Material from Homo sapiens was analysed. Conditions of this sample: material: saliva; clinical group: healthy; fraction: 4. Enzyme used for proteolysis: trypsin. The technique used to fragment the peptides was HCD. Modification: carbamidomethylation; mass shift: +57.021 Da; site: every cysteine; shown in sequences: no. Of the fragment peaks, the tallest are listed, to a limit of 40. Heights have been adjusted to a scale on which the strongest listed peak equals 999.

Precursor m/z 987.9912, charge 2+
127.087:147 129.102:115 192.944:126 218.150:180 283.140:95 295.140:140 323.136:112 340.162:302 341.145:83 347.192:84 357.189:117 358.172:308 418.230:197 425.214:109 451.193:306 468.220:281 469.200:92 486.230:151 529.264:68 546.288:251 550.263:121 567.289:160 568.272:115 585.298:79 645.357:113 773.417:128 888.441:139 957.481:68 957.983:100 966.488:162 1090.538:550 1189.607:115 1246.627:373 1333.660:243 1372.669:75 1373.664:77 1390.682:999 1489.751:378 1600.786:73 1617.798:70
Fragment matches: 218.150 = y2 +AK | 347.192 = y3 +E | 418.230 = y4 +A | 546.288 = y5 +Q | 645.357 = y6 +V | 773.417 = y7 +Q | 888.441 = y8 +D | 1090.538 = y10 +TT | 1189.607 = y11 +V | 1246.627 = y12 +G | 1333.660 = y13 +S | 1390.682 = y14 +G | 1489.751 = y15 +V | 1617.798 = y16 +Q | 358.172 = b3 +(carb)-EGK | 486.230 = b4 +Q | 585.298 = b5 +V | 129.102 = y1-H2O | 529.264 = y5-NH3 | 1372.669 = y14-H2O | 1373.664 = y14-NH3 | 1600.786 = y16-NH3 | 340.162 = b3-H2O | 341.145 = b3-NH3 | 468.220 = b4-H2O | 469.200 = b4-NH3 | 567.289 = b5-H2O | 568.272 = b5-NH3
Peptide: (carb)-EGKQVGSGVTTDQVQAEAK - weak; alternatively EGK(carb)QVGSGVTTDQVQAEAK - weak
Too few site-determining ions to place the modification firmly.
Observed mass: 1973.968 Da